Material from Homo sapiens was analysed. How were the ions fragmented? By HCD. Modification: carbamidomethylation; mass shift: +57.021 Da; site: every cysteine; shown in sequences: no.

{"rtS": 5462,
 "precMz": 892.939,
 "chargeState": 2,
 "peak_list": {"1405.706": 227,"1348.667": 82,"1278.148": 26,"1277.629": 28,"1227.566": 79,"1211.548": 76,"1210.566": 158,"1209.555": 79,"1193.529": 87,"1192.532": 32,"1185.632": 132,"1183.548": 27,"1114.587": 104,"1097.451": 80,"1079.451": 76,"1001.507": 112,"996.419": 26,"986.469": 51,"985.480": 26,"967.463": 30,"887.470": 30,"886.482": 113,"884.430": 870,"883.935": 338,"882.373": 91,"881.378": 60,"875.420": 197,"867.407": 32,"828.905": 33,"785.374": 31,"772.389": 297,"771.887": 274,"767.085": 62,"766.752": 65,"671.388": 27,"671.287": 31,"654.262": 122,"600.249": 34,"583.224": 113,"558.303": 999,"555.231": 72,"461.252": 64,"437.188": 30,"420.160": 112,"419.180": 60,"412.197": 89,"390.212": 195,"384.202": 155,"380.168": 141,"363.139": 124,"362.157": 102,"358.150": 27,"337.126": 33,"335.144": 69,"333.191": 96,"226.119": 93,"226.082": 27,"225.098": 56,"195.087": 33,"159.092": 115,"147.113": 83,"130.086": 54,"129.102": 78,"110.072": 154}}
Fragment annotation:
y1 147.11
y2 333.19
y3 390.21
y4 461.25
y5 558.30
y6 671.39
y8 886.48
y9 1001.51
y10 1114.59
y11 1185.63
y12 1348.67
y13 1405.71
y14^2 771.89
y15^2 828.91
b3 380.17
b4 437.19
b5 600.25
b6 671.29
b11 1227.57
y1-18 129.10
y1-17 130.09
b2-18 225.10
b2-17 226.08
b3-18 362.16
b3-17 363.14
b4-18 419.18
b4-17 420.16
b5-17 583.22
b6-17 654.26
b8-18 881.38
b8-17 882.37
b9-17 996.42
b10-17 1097.45
b11-18 1209.56
b11-17 1210.57
parent-18^2 883.94
parent-17^2 884.43
internal HG 195.09
internal PAG 226.12
internal HGY 358.15
internal PAGW 412.20
immonium H 110.07
immonium W 159.09
y14^2 13C 772.39
Likeliest peptide: QNHGYALDNTLPAGWK
Confidence: 99%
Close rivals: -
Elemental formula: C80H117N23O24
Calculated monoisotopic mass: 1783.8642 Da
Measured neutral mass: 1783.863 Da